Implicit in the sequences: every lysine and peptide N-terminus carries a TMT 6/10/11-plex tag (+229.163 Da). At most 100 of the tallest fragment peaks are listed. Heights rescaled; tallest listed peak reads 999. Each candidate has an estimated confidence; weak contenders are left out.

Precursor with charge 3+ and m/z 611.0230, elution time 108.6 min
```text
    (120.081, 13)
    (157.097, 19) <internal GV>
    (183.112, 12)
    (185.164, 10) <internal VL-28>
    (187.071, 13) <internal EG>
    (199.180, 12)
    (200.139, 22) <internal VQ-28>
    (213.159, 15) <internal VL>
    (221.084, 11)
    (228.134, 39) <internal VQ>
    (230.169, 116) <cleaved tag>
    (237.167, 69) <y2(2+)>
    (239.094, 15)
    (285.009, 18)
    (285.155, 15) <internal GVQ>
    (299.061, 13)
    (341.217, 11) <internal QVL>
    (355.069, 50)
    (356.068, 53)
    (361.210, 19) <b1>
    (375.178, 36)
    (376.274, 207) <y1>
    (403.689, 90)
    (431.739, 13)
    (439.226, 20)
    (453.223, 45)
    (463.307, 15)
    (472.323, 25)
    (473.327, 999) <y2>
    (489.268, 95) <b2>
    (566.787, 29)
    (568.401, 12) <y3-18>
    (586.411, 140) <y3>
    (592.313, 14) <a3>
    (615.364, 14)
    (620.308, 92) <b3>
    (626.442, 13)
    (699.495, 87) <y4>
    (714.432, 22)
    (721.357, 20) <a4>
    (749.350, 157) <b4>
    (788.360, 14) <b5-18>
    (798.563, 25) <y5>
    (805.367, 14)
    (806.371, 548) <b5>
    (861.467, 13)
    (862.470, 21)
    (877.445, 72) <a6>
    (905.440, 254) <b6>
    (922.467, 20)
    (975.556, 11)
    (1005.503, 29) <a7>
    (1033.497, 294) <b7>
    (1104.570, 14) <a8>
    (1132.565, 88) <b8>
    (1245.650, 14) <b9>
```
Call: MQMEGVQVLLPK
Certainty: 0.99
Molecular formula: C76[13C]8H145N17[15N]2O21S2
Bond coverage: 11 of 11
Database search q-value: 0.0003
Source protein: MIP05602p (Spn31A, Q9VL44)
Residues: 264-275
Taxon: Drosophila melanogaster
Precursor neutral mass: 1830.047 Da
Order taken from the database: none

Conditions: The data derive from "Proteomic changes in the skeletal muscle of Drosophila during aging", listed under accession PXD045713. This one is from Drosophila melanogaster. The sample: run type: fraction series; strain: w1118; material: thorax (skeletal muscle), male; mixed conditions: age 1 week and 8 weeks; fraction: 4. The digestion used trypsin. Setup: Orbitrap Fusion, HCD.